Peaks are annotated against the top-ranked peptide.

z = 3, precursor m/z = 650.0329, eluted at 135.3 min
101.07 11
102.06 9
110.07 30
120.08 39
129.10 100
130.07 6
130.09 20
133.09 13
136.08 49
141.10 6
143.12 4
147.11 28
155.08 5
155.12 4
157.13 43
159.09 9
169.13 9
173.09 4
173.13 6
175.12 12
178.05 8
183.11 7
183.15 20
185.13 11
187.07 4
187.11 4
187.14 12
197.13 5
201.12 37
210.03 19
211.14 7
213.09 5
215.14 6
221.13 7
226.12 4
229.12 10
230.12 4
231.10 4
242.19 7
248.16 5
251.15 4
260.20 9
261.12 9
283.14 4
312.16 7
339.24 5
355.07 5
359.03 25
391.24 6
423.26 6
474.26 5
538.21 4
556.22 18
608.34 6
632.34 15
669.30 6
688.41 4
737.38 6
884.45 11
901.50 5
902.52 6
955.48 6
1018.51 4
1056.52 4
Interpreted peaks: [(101.07, "imm Q"), (102.06, "imm E"), (120.08, "imm F"), (129.10, "y1-H2O"), (130.09, "y1-NH3"), (136.08, "imm Y"), (147.11, "y1"), (157.13, "a2"), (185.13, "b2"), (242.19, "y2-H2O"), (260.20, "y2"), (339.24, "int. PLK"), (423.26, "y3"), (608.34, "y5"), (737.38, "y6"), (884.45, "y7"), (901.50, "b16++"), (955.48, "y8"), (1056.52, "y9")]
Proposed peptides:
1. ALPLKLQQTAFENAYLK | 99%
Formula: C91H146N22O25
Theoretical neutral mass: 1947.0829 Da
Explained intensity: 49%
Stretches of unproven order: A1-L2, P3-Q8, N13-A14

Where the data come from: Material from Homo sapiens was analysed. Recorded for this sample: material: peripheral blood mononuclear cells; treatment: untreated control; extract: nuclear proteins; method: Q Exactive LC-MS/MS. Digestion of the proteins employed trypsin. Precursors were fragmented using HCD.